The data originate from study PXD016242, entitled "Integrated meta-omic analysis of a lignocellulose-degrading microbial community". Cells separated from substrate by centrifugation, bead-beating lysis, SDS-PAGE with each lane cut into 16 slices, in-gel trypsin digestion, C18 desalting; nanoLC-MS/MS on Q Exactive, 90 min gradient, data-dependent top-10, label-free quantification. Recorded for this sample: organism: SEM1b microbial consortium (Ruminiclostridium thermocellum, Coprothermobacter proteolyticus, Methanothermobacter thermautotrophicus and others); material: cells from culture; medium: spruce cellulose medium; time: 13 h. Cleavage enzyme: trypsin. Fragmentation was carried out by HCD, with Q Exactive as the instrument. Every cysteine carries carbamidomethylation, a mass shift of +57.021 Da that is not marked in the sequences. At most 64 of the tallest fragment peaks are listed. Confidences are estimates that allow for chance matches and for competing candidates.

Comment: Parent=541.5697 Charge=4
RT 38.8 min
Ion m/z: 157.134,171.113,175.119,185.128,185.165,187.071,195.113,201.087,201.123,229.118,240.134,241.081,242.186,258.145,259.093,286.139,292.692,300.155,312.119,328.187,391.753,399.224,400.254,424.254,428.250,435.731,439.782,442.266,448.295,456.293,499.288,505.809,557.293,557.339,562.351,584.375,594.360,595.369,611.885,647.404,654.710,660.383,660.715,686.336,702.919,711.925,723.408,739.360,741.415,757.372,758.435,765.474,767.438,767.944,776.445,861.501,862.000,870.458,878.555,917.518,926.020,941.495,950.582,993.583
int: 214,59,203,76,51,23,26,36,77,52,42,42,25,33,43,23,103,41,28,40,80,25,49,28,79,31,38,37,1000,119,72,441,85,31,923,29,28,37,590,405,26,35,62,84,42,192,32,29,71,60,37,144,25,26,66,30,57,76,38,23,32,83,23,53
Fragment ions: 175.119 = y1; 456.293 = y4; 391.753 = y7^2+; 448.295 = y8^2+; 505.809 = y9^2+; 562.351 = y10^2+; 611.885 = y11^2+; 647.404 = y12^2+; 711.925 = y13^2+; 861.501 = y16^2+; 926.020 = y17^2+; 660.383 = y18^3+; 185.128 = b2; 442.266 = b4; 499.288 = b5; 741.415 = b7; 870.458 = b8; 435.731 = b8^2+; 941.495 = b9; 595.369 = y5-NH3; 765.474 = y7-NH3; 878.555 = y8-NH3; 439.782 = y8-NH3^2+; 993.583 = y9-NH3; 702.919 = y13-H2O^2+; 424.254 = b4-H2O; 594.360 = b6-H2O; 723.408 = b7-H2O; 157.134 = a2; 171.113 = internal GI; 187.071 = internal EG; 201.087 = internal EA; 201.123 = internal LD-CO; 229.118 = internal LD; 240.134 = internal KE-H2O; 241.081 = internal EE-H2O; 242.186 = internal LK; 258.145 = internal KE; 259.093 = internal EE; 286.139 = internal DIG; 300.155 = internal EGI; 328.187 = internal VLD; 399.224 = internal AVLD; 428.250 = internal LKEG; 660.715 = y18^3+ iso1; 862.000 = y16^2+ iso1
Peptide matches:
1. ALKEGIEEAVLDIGLRPAIR [almost certain]
Modified residues: none | Backbone bonds with an ion: 13 of 19 | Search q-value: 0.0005 | Order taken from the database: A1-L2, I6-E7, G14-R16, P17-I19